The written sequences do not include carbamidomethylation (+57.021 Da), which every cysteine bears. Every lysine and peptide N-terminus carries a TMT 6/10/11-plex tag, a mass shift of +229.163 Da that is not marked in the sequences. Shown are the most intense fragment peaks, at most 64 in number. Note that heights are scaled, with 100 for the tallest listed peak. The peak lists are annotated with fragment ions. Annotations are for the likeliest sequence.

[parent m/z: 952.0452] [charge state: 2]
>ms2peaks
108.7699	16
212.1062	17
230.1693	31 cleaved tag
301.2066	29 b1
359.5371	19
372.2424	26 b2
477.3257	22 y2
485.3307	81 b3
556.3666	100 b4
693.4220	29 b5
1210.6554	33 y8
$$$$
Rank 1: AALAHPFFQDVTK (very strong, 99%)
Mods: only the fixed ones; Monoisotopic mass: 1902.0769 Da; Intensity explained: 87%; Cleavages seen: 6 of 12; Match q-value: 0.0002; Protein match: Cyclin-dependent kinase 2 (CDK2, P24941); Protein's organism: Homo sapiens; Neutral mass: 1902.076 Da

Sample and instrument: Sample source (organism): Homo sapiens. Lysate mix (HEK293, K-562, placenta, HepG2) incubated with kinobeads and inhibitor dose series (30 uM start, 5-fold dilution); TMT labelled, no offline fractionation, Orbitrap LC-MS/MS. Sample conditions: material: lysate mix of HEK293, K-562, HepG2 cells and placenta; method: kinobeads pull-down, TMT labelled. Enzyme used for proteolysis: trypsin.